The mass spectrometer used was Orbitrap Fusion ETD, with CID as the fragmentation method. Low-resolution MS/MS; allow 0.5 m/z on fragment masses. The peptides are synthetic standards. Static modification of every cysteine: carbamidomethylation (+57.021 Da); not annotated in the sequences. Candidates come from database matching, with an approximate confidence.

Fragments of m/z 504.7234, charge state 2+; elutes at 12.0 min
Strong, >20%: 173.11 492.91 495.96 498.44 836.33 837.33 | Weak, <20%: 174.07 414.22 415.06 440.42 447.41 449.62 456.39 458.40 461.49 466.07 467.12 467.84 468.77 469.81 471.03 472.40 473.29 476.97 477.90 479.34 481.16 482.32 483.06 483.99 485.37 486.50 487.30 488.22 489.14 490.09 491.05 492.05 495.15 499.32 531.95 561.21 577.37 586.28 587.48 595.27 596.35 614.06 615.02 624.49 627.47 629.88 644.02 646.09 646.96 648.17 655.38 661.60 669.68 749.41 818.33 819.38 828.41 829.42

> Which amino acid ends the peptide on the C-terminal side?
G = glycine.

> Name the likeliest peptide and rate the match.
  DTHPGSPGSPG, secure

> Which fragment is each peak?
| m/z | ion |
|---|---|
| 836.33 | b9 |
| 495.96 | prec-H2O++ |
| 837.33 | b9 isotope |
| 173.11 | y2 |
| 595.27 | b6 |
| 414.22 | y5 |
| 818.33 | b9-H2O |
| 655.38 | y8 |
| 577.37 | b6-H2O |
| 415.06 | y5 isotope |
| 749.41 | b8 |
| 819.38 | b9-H2O isotope |

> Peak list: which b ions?
b6, b8 and b9.

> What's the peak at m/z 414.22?
Peak m/z 414.22 -> y5: the last 5 residues (PGSPG), charge 1+.

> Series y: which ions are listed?
y2, y5 and y8.